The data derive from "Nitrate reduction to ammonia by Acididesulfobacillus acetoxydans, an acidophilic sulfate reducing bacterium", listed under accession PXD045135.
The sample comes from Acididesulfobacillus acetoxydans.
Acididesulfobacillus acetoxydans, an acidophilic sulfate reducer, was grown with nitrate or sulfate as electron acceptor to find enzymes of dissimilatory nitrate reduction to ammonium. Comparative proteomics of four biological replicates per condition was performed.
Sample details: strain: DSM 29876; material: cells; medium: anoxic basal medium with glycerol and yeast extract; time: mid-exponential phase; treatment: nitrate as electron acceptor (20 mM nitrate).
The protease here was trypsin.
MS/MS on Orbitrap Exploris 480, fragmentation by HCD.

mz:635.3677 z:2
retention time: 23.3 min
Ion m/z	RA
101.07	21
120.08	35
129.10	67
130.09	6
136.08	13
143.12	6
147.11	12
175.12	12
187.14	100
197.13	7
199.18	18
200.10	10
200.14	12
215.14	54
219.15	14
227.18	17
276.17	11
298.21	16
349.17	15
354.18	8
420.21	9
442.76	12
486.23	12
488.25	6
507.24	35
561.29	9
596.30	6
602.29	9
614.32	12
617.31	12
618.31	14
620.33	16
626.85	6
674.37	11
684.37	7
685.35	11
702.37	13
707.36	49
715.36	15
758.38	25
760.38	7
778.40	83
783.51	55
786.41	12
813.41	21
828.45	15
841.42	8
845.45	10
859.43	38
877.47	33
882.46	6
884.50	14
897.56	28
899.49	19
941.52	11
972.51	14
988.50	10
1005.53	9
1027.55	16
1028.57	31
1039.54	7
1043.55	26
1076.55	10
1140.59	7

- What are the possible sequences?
  * ILALTGVNPDTR: confident

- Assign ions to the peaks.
  - y1+, 175.12
- y2+, 276.17
- y4+, 488.25
- y5+, 602.29
- y7+, 758.38
- y8+, 859.43
- y9+, 972.51
- y10+, 1043.55
- b2+, 227.18
- b3+, 298.21
- y8-H2O+, 841.42
- a2+, 199.18
- precursor-NH3++, 626.85
Likely also present: TIEGKDAIAQVASISASDK (3+, m/z 635.34): y1+ 147.11, b2+ 215.14, y3+ 349.17, y4+ 420.21, y5+ 507.24, y6+ 620.33, y7+ 707.36, b7+ 715.36, y8+ 778.40, b8+ 828.45, y9+ 877.47, b9+ 899.49, y10+ 1005.53, b10+ 1027.55